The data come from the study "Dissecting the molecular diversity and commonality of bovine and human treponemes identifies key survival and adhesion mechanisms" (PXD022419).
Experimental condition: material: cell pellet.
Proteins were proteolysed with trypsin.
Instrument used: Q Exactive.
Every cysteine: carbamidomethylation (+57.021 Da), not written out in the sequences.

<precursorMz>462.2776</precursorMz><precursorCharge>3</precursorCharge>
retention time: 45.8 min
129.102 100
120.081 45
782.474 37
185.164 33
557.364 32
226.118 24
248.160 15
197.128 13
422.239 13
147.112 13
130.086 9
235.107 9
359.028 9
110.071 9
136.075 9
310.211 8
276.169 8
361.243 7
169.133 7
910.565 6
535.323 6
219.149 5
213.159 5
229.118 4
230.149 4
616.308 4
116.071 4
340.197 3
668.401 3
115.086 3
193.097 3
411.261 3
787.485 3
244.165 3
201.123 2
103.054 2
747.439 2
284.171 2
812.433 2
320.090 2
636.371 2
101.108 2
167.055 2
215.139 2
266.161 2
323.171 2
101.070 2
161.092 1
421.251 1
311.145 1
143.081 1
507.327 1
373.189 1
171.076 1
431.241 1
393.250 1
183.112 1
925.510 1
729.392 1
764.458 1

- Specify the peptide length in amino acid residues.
  Residue count: 12.

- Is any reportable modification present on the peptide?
  None.

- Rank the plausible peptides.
  VLDFKPQPVITK [firm, 99%]

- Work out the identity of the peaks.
  imm Q at 101.070, imm K at 101.108, y2-NH3^2+ at 116.071, imm F at 120.081, y1-H2O at 129.102, y1-NH3 at 130.086, y1 at 147.112, int. PV-CO at 169.133, a2 at 185.164, int. PV at 197.128, int. LD-CO at 201.123, b2 at 213.159, int. IT at 215.139, int. PQ at 226.118, int. LD at 229.118, y2-H2O at 230.149, y2 at 248.160, int. FK at 276.169, int. PVI at 310.211, int. PQP at 323.171, y3 at 361.243, int. PVIT at 411.261, int. PQPV at 422.239, int. PQPVI at 535.323, y5 at 557.364, int. PQPVIT at 636.371, y6-NH3 at 668.401, y7-H2O at 764.458, y7 at 782.474, y8 at 910.565, b8 at 925.510

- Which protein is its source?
  Protein QmcA (HMPREF9195_01783, A0AA87TEC0, Treponema medium), residues 64 to 75.

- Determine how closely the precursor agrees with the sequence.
  Taking 462.2781 as the calculated m/z, the error equals -1.2 ppm.

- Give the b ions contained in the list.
  b2 and b8.

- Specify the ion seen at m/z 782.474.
  That's y7 at m/z 782.474, in other words the last 7 residues (PQPVITK), charge 1+.